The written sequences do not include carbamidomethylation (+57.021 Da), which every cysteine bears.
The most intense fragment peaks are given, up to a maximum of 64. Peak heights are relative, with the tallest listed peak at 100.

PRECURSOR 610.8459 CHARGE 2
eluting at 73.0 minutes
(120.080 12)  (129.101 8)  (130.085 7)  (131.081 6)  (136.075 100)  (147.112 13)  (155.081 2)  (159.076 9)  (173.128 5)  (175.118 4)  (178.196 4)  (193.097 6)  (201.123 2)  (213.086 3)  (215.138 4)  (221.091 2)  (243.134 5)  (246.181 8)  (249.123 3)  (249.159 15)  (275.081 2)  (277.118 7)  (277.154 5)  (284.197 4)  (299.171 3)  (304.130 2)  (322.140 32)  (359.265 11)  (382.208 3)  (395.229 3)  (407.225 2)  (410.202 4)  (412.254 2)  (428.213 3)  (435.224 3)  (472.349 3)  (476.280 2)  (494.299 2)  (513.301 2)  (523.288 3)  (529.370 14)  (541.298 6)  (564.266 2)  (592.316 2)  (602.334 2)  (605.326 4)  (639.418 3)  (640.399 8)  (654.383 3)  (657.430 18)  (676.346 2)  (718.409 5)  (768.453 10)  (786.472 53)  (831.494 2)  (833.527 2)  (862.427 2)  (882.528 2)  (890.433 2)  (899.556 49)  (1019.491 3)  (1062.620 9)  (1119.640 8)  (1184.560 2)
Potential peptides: {"TGYLEQGLLVK": "very strong"}
Theoretical neutral mass: 1219.6812 Da | Precursor mass error: -3.3 ppm | Bonds covered: 10 of 10 | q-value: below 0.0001 | Protein match: Cyclic nucleotide-gated channel alpha-1 (CNGA1, P29973) | Organism: Homo sapiens | Residues whose order the peaks leave open: none
Matched peaks: y1-H2O (129.101) | y1-NH3 (130.085) | a2 (131.081) | immonium Y (136.075) | y1 (147.112) | b2 (159.076) | internal GY-CO (193.097) | internal LE-CO (215.138) | internal GY (221.091) | internal LE (243.134) | y2 (246.181) | internal YL-CO (249.159) | internal YL (277.154) | internal GLL (284.197) | internal QGL (299.171) | b3-H2O (304.130) | b3 (322.140) | y3 (359.265) | a4 (407.225) | internal QGLL (412.254) | internal LEQG (428.213) | b4 (435.224) | y4 (472.349) | y5 (529.370) | b5 (564.266) | precursor-NH3 2+ (602.334) | y6-NH3 (640.399) | y6 (657.430) | y7 (786.472) | b8 (862.427) | y8-NH3 (882.528) | y8 (899.556) | y9 (1062.620) | y10 (1119.640)
Apparently also in the isolation window: EKVHEYNVLLETLSR/3 at m/z 610.66, with y1 (175.118) | y4 (476.280) | y5 (605.326) | y6 (718.409) | y7 (831.494)

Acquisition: Sample origin: Homo sapiens. Experimental condition: material: retinal pigment epithelium, organelle-enriched fraction; clinical group: early AMD (Minnesota Grading System stage 2). Proteins were proteolysed with trypsin. Mass spectrometer used: Orbitrap Fusion Lumos.